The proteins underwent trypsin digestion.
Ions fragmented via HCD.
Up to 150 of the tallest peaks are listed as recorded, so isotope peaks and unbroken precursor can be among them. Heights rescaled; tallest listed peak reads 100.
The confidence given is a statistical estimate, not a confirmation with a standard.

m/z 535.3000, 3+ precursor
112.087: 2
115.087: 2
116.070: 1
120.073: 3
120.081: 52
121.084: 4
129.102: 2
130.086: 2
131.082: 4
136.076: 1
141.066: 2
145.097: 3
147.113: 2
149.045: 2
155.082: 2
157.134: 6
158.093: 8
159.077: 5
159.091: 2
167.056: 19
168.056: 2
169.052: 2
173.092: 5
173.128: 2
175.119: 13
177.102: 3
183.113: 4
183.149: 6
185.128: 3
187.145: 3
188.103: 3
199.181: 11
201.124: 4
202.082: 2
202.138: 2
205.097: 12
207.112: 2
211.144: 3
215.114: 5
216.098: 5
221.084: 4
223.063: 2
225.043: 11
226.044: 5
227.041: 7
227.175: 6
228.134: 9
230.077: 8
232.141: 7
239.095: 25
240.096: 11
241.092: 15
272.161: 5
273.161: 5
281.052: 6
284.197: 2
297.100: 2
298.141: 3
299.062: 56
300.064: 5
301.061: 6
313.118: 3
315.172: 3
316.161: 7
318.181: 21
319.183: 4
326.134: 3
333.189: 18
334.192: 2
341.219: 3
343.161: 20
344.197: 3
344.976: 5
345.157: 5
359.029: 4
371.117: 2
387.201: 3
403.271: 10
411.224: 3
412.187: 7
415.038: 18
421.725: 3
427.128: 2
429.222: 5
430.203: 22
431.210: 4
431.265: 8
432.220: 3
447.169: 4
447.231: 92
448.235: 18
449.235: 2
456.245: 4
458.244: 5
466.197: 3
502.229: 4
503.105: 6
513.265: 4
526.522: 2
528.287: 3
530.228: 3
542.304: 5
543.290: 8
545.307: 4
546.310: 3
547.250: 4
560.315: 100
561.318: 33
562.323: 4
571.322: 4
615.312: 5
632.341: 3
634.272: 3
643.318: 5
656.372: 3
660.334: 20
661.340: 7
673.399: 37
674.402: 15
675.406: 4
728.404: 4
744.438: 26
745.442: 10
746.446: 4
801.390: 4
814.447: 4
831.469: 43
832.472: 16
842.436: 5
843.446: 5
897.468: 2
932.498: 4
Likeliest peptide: FGLINDLSALLNTGR (99%)
Modified residues: none; Molecular formula: C71H118N20O22; Theoretical neutral mass: 1602.8730 Da; Mass error: +3.2 ppm; Share of listed intensity explained: 69%; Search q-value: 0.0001; Precursor neutral mass: 1602.878 Da; Order not shown by the fragments: F1-G2
Peaks accounted for:
y1	175.119
y2	232.141
y3	333.189
y4	447.231
y5	560.315
y6	673.399
y7	744.438
y8	831.469
b2	205.097
b3	318.181
b4	431.265
b5	545.307
b6	660.334
y1-NH3	158.093
y2-NH3	215.114
y3-NH3	316.161
y4-H2O	429.222
y4-NH3	430.203
y5-H2O	542.304
y5-NH3	543.290
y6-NH3	656.372
y8-NH3	814.447
b5-NH3	528.287
b8-H2O	842.436
a2	177.102
a4	403.271
a6	632.341
internal SA-CO	131.082
internal SA-H2O	141.066
internal AL-CO	157.134
internal SA	159.077
internal LS-CO	173.128
internal LS-H2O	183.113
internal AL	185.128
internal NT-CO	188.103
internal LI-CO	199.181
internal LS	201.124
internal ND-CO	202.082
internal NT	216.098
internal LI	227.175
internal IN	228.134
internal ND	230.077
internal LSA	272.161
internal GLI	284.197
internal LIN	341.219
internal IND	343.161
internal LIND	456.245
Imm-R-NH3	112.087
Imm-F	120.081
Imm-F iso1	121.084
b3 iso1	319.183
y3 iso1	334.192
y4-NH3 iso1	431.210
y4 iso1	448.235
y4 iso2	449.235
b5 iso1	546.310
y5 iso1	561.318
y5 iso2	562.323
b6 iso1	661.340
y6 iso1	674.402
y6 iso2	675.406
y7 iso1	745.442
y7 iso2	746.446
y8 iso1	832.472
b8-H2O iso1	843.446